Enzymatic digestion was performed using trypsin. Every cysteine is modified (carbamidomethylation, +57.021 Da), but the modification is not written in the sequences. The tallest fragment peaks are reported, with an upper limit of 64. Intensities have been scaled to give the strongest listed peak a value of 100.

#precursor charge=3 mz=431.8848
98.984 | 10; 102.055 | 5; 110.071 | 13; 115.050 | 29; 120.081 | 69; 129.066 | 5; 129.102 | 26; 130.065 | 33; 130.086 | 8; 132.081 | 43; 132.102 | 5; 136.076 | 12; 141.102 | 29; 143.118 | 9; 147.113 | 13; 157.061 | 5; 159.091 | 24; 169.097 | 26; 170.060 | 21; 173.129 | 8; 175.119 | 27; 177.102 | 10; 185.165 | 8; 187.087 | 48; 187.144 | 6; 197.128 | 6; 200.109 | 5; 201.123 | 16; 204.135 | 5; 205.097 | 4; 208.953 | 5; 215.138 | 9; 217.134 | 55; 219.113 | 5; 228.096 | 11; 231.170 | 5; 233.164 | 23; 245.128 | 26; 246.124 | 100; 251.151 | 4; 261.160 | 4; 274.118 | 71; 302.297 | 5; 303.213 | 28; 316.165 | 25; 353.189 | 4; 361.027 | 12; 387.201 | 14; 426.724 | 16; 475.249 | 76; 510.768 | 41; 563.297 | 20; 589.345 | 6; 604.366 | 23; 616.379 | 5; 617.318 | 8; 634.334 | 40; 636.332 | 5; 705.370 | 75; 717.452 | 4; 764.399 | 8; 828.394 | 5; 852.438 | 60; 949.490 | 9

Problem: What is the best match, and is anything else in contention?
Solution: SWAPFAAMEKR
Probability: 99%

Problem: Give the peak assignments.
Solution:
- a2, 246.12
- y8 2+, 475.25
- y6, 705.37
- b2, 274.12
- imm F, 120.08
- y7, 852.44
- int. PF-CO, 217.13
- y9 2+, 510.77
- y5, 634.33
- int. AP-CO, 141.10
- y2, 303.21
- y1, 175.12
- int. PF, 245.13
- int. AP, 169.10
- int. APF, 316.17
- imm W, 159.09
- y4, 563.30
- y7 2+, 426.72
- int. APFA, 387.20
- y8, 949.49
- imm E, 102.06
- int. FA, 219.11
- y6 2+, 353.19

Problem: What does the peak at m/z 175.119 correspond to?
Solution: What appears at m/z 175.119 is y1, namely the last residue (R), charge 1+.

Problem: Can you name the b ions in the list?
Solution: b2.

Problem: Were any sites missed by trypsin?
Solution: Missed after K10; count 1.